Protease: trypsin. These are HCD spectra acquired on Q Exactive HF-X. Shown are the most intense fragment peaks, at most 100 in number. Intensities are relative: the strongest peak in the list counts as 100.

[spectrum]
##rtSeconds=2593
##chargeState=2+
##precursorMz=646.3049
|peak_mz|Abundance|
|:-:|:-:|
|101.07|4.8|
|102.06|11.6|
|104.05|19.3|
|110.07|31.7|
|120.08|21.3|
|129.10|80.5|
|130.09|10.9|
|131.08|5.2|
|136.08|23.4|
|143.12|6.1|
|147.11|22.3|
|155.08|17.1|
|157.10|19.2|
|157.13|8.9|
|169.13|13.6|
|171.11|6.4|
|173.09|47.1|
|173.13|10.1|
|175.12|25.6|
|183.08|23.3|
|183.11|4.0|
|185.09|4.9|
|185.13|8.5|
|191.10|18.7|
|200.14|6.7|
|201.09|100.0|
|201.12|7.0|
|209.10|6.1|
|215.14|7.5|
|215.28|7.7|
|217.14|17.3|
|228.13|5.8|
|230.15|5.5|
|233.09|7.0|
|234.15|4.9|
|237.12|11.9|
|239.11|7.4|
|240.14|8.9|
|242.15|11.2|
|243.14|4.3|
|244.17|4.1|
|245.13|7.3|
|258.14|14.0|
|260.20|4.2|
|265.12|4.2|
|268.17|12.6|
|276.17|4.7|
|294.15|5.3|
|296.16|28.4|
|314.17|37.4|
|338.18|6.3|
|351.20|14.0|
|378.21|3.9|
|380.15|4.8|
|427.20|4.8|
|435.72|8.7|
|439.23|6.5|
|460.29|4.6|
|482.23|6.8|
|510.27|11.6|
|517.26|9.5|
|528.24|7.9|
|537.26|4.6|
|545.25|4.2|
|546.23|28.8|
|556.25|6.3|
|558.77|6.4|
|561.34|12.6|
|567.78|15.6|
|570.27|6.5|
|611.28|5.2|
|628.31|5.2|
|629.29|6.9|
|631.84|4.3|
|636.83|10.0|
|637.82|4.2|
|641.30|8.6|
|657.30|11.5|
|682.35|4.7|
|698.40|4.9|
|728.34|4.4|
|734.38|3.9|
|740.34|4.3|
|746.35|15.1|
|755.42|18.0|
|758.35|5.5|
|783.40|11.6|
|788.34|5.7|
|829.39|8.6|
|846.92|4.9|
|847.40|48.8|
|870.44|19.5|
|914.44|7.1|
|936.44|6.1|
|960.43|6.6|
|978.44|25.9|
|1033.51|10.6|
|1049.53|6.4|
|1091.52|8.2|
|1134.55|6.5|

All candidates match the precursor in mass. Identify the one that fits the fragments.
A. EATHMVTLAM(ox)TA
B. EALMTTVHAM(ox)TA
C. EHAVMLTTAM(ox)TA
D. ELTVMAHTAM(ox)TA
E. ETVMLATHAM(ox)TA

Candidate B. Tally of matched b and y ions: 3 for A, 8 for B, 1 for C, 2 for D and 2 for E.

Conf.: 85%
Other contenders: EALMTTVH(ox)AMTA (10%)
Fragment annotation, assuming the first: b(2) = 201.09, y(8) = 847.40, a(2) = 173.09, b(3) = 314.17, H immonium = 110.07, y(5) = 546.23, b(3)-H2O = 296.16, y(9) = 978.44, b(2)-H2O = 183.08, M immonium = 104.05, y(2) = 191.10, y(7) = 746.35, a(1) = 102.06, y(8)-CH4SO = 783.40, y(8)-H2O = 829.39, y(10) = 1091.52, y(9)-CH4SO = 914.44, b(6)-H2O = 629.29, y(5)-CH4SO = 482.23, y(9)-H2O = 960.43, internal TTVH = 439.23, internal TVH = 338.18, b(4)-H2O = 427.20, y(7)-CH4SO = 682.35, y(10)-H2O(2+) = 537.26, y(7)-H2O = 728.34